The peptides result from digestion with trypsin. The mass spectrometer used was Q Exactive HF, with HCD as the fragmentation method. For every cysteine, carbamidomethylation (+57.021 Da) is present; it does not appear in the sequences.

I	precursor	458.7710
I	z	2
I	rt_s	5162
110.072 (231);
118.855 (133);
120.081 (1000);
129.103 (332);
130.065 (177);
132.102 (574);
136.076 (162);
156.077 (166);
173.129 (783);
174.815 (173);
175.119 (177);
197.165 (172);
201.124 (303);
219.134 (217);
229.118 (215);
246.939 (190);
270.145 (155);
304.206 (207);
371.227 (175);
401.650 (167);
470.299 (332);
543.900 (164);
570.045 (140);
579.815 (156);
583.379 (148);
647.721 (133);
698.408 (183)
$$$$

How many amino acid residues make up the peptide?
8 residues long.

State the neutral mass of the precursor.
Taking the proton mass 1.00728 off the m/z and then multiplying by 2 gives 915.527 Da.

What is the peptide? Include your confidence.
{"KIEVLDSL": 0.99}

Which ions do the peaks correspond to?
132.102 = y1, 201.124 = y2-H2O, 219.134 = y2, 371.227 = b3, 470.299 = b4, 583.379 = b5, 698.408 = b6

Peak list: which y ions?
y1 and y2.

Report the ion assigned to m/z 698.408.
For m/z 698.408, the assignment is b6: the first 6 residues (KIEVLD), charge 1+.

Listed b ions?
b3, b4, b5 and b6.

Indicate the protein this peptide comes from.
Mitofusin-2 (MFN2, O95140), residues 720 to 727.